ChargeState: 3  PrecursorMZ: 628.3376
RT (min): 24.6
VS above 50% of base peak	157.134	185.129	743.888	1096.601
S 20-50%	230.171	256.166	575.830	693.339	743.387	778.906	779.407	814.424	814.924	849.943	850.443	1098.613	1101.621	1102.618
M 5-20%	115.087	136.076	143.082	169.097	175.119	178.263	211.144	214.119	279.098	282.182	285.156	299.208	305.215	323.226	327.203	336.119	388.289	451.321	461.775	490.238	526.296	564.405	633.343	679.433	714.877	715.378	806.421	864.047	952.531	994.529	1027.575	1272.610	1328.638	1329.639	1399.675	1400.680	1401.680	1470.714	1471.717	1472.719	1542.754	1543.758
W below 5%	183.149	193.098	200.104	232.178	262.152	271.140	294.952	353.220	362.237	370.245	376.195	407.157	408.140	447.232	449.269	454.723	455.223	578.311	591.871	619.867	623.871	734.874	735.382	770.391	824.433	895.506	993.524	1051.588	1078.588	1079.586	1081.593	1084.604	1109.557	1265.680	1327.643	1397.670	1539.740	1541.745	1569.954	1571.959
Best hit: ALAAAGYDVEK[TMTpro]NNSR
ID confidence: 0.99
Theoretical neutral mass: 1881.9869 Da; Error: +2.1 ppm; Share of listed intensity explained: 54%; Bonds covered: 13 of 14; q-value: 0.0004; Stretches of unproven order: A1-L2
Fragment ions:
ion	m/z
Imm-Y	136.076
a2	157.134
y1	175.119
b2	185.129
internal-AAG	200.104
internal-AAA	214.119
b3	256.166
y2	262.152
internal-AAAG	271.140
a4	299.208
intact tag	305.215
b4	327.203
internal-GYD	336.119
y3	376.195
internal-AGYD	407.157
y5^2	461.775
y4	490.238
y6^2	526.296
y7^2	575.830
y8^2	633.343
y9^2	714.877
y10-NH3^2	734.874
y10-NH3^2 iso1	735.382
y10^2	743.387
y10^2 iso1	743.888
y11-NH3^2	770.391
y11^2	778.906
y11^2 iso1	779.407
y12^2	814.424
y12^2 iso1	814.924
y13^2	849.943
y13^2 iso1	850.443
y6	1051.588
y8	1265.680

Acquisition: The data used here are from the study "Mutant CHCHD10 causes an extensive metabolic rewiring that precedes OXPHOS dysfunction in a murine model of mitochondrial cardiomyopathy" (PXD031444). Biological source: Mus musculus. Experimental condition: material: heart. Cleaved with trypsin. Which instrument and fragmentation? Orbitrap Fusion Lumos and HCD.